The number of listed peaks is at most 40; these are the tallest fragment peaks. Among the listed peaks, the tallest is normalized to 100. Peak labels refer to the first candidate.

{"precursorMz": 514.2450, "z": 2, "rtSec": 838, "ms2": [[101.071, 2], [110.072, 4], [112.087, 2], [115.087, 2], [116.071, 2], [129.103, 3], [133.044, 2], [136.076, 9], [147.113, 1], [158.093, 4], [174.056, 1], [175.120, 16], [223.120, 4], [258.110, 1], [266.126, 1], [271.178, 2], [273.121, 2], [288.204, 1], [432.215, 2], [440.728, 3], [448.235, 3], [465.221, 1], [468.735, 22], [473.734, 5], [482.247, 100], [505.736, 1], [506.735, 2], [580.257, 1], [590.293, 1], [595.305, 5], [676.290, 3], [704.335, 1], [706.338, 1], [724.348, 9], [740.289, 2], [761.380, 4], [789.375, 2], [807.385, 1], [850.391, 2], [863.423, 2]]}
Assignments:
  112.087 R-NH3 immonium
  133.044 C(cam) immonium
  158.093 y1-NH3
  175.120 y1
  271.178 y2-NH3
  288.204 y2
  432.215 y6-NH3++
  440.728 y6++
  448.235 y3
  482.247 p-CH4SO++
  505.736 p-NH3++
  580.257 b4
  595.305 y4
  676.290 b5-CH4SO
  706.338 y5-H2O
  724.348 y5
  740.289 b5
  789.375 b6-CH4SO
  863.423 y6-NH3
Possible identities:
  M[Oxidation]REFC[Carbamidomethyl]IR	firm, 99%
Elemental formula: C42H70N14O12S2 | Calculated mass: 1026.4739 Da | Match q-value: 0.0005 | Protein: Bleomycin hydrolase (Blmh, Q8R016) | Neutral mass: 1026.475 Da

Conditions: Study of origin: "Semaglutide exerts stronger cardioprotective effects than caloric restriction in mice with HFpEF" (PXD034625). Origin (species): Mus musculus. Experimental condition: material: blood plasma. Proteolysis was carried out with trypsin. The method of fragmentation was HCD.